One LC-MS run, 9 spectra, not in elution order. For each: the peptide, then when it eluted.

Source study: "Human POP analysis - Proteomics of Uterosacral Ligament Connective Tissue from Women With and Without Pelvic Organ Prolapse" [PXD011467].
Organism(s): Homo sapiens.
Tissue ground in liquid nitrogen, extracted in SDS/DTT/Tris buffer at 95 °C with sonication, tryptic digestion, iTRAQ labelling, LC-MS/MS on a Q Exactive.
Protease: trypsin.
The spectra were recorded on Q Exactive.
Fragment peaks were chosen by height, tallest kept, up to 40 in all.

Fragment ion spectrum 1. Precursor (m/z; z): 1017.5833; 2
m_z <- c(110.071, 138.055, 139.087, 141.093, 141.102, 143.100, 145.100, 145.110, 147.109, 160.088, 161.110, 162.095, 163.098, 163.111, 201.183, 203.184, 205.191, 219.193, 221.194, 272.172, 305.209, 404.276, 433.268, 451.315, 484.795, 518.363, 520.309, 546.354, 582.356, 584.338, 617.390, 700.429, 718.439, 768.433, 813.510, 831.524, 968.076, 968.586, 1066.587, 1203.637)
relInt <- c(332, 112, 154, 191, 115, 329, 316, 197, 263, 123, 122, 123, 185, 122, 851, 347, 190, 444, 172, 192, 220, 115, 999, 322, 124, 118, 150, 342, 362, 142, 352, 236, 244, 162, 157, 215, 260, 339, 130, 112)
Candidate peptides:
#1 (itraq8)-QIATLHAQVADMK(itraq8) | high
Fragment assignments: 110.071 = immonium H, 305.209 = intact tag, 433.268 = b1, 451.315 = y1, 484.795 = b6(2+), 518.363 = a2, 520.309 = b7(2+), 546.354 = b2, 582.356 = y2, 584.338 = b8(2+), 617.390 = b3, 700.429 = b4-18, 718.439 = b4, 768.433 = y4, 813.510 = b5-18, 831.524 = b5, 968.586 = b6, 1066.587 = y7, 1203.637 = y8
RT (min): 42.7

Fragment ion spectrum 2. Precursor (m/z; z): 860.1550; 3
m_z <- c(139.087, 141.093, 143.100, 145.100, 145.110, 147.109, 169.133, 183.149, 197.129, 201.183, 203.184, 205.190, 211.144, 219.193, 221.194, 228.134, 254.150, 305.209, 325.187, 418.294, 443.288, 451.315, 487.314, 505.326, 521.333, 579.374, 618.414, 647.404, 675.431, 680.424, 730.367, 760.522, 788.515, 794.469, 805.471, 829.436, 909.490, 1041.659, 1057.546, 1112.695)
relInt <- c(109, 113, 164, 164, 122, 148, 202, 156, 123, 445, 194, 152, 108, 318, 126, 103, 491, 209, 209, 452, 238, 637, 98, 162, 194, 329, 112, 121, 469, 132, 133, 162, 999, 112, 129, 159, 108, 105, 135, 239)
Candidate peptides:
#1 (itraq8)-ISLGLPVGAVINC(cam)ADNTGAK(itraq8) | high
Fragment assignments: 169.133 = int PV-28, 183.149 = int LP-28, 197.129 = int PV, 211.144 = int LP, 228.134 = int IN, 254.150 = int PVG, 305.209 = intact tag, 325.187 = int PVGA, 418.294 = b1, 451.315 = y1, 487.314 = b2-18, 505.326 = b2, 579.374 = y3, 618.414 = b3, 675.431 = b4, 680.424 = y4, 760.522 = a5, 788.515 = b5, 794.469 = y5, 909.490 = y6, 1041.659 = b8, 1112.695 = b9
RT (min): 65.5

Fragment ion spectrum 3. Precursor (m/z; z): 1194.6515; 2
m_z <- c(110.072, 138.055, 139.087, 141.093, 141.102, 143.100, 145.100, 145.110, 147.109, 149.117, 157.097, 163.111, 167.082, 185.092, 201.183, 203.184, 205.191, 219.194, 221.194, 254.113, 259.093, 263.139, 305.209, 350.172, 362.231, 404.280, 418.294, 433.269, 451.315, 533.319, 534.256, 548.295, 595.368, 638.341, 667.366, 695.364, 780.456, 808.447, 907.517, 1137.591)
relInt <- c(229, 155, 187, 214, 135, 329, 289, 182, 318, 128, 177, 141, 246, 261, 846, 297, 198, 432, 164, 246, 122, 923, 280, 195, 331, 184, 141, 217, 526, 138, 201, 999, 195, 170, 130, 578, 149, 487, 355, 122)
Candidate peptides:
#1 (itraq8)-GADFLVTEVENGGSLGSK(itraq8) | high
Fragment assignments: 305.209 = intact tag, 362.231 = b1, 433.269 = b2, 451.315 = y1, 548.295 = b3, 595.368 = y3, 667.366 = a4, 695.364 = b4, 780.456 = a5, 808.447 = b5, 907.517 = b6, 1137.591 = b8
RT (min): 63.7

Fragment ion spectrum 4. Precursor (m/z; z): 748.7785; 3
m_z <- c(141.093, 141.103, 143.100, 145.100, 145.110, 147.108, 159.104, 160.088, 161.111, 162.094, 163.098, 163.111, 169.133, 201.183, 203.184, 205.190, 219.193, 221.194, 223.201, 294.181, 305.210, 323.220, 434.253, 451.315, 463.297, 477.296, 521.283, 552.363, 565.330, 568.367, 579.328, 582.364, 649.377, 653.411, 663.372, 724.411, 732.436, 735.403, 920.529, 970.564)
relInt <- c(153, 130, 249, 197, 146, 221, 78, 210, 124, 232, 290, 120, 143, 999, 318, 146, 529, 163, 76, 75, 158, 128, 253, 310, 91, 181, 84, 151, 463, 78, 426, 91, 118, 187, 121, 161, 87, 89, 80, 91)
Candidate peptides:
#1 (itraq8)-ESK(itraq8)PLTAQQTTK(itraq8) | high
Fragment assignments: 305.210 = intact tag, 434.253 = b1, 451.315 = y1, 477.296 = b3(2+), 521.283 = b2, 552.363 = y2, 582.364 = b5(2+), 653.411 = y3, 732.436 = b8(2+)
RT (min): 22.7

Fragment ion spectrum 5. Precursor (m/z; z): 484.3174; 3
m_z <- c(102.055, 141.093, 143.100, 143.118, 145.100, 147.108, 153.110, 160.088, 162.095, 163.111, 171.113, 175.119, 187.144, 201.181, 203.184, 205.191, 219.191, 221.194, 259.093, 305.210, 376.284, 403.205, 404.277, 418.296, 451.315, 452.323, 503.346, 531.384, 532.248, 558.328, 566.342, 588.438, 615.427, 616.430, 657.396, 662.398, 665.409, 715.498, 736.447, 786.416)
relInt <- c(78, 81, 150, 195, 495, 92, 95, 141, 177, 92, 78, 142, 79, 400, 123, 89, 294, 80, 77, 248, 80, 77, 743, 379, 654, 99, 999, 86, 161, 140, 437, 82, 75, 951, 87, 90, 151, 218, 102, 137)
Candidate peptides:
#1 (itraq8)-VVLVAVDK(itraq8) | high
Fragment assignments: 143.118 = int VA-28, 171.113 = int VA, 305.210 = intact tag, 376.284 = a1, 404.277 = b1, 451.315 = y1, 503.346 = b2, 566.342 = y2, 588.438 = a3, 616.430 = b3, 665.409 = y3, 715.498 = b4, 736.447 = y4
RT (min): 47.2

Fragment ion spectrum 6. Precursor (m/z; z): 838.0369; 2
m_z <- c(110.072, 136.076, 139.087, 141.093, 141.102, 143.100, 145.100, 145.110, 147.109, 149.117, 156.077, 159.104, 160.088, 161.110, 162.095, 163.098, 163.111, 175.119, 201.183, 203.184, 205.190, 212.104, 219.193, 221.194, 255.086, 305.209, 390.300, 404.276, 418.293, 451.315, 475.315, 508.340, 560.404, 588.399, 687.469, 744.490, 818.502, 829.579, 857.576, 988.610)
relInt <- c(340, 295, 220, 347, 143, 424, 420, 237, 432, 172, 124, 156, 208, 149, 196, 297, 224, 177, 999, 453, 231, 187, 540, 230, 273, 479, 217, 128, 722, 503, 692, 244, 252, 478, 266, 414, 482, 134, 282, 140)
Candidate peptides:
#1 (itraq8)-IGIVGLPNVGK(itraq8) | high
Fragment assignments: 305.209 = intact tag, 390.300 = a1, 418.293 = b1, 451.315 = y1, 475.315 = b2, 508.340 = y2, 560.404 = a3, 588.399 = b3, 687.469 = b4, 744.490 = b5, 818.502 = y5, 829.579 = a6, 857.576 = b6, 988.610 = y7
RT (min): 56.2

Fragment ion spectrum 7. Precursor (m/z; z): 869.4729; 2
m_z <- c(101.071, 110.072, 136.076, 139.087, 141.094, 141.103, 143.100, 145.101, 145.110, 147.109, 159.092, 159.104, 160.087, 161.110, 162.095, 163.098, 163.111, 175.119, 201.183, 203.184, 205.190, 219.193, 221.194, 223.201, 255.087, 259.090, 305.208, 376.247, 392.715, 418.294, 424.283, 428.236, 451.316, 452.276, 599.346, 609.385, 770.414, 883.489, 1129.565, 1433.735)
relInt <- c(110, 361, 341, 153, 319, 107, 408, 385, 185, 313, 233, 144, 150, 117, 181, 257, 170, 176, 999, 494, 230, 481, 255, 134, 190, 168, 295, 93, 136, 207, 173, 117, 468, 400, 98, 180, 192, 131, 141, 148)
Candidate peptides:
#1 (itraq8)-FFGNLMDASK(itraq8) | high
Fragment assignments: 305.208 = intact tag, 424.283 = a1, 428.236 = y5(2+), 451.316 = y1, 452.276 = b1, 599.346 = b2, 609.385 = y3, 770.414 = b4, 883.489 = b5, 1129.565 = b7
RT (min): 63.5

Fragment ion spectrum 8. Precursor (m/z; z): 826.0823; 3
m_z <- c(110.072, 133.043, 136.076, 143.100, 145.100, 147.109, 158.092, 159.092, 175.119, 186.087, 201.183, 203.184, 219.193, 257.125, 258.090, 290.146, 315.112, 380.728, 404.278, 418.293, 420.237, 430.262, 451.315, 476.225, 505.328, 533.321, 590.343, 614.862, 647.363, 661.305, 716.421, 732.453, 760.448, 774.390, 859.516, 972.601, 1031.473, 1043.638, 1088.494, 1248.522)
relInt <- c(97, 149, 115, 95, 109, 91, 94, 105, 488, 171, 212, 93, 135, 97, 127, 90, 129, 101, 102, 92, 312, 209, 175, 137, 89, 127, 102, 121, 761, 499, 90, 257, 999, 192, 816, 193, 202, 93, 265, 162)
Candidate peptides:
#1 (itraq8)-DLGGIVLANAC(cam)GPC(cam)IGQWDR | high
Fragment assignments: 133.043 = immonium C(cam), 158.092 = y1-17, 159.092 = immonium W, 175.119 = y1, 186.087 = int AN, 257.125 = int ANA, 258.090 = int PC(cam), 290.146 = y2, 315.112 = int C(cam)GP, 420.237 = b1, 476.225 = y3, 505.328 = a2, 533.321 = b2, 590.343 = b3, 647.363 = b4, 661.305 = y5, 732.453 = a5, 760.448 = b5, 774.390 = y6, 859.516 = b6, 972.601 = b7, 1031.473 = y8, 1043.638 = b8, 1088.494 = y9, 1248.522 = y10
RT (min): 67.2

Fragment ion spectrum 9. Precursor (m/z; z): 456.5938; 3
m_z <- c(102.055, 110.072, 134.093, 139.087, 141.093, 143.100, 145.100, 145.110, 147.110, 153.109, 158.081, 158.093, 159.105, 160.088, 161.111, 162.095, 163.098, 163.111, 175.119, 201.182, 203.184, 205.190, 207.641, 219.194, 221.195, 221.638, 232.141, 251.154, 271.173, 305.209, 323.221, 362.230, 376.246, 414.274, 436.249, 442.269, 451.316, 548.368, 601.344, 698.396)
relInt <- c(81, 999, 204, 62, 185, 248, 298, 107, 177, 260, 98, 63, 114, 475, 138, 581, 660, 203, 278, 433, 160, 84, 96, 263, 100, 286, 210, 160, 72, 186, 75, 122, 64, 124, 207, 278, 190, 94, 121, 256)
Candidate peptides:
#1 (itraq8)-HVEPGNAAIR | high
Fragment assignments: 102.055 = immonium E, 110.072 = immonium H, 158.093 = y1-17, 175.119 = y1, 221.638 = b1(2+), 271.173 = b2(2+), 414.274 = a1, 442.269 = b1, 601.344 = y6, 698.396 = y7
RT (min): 17.9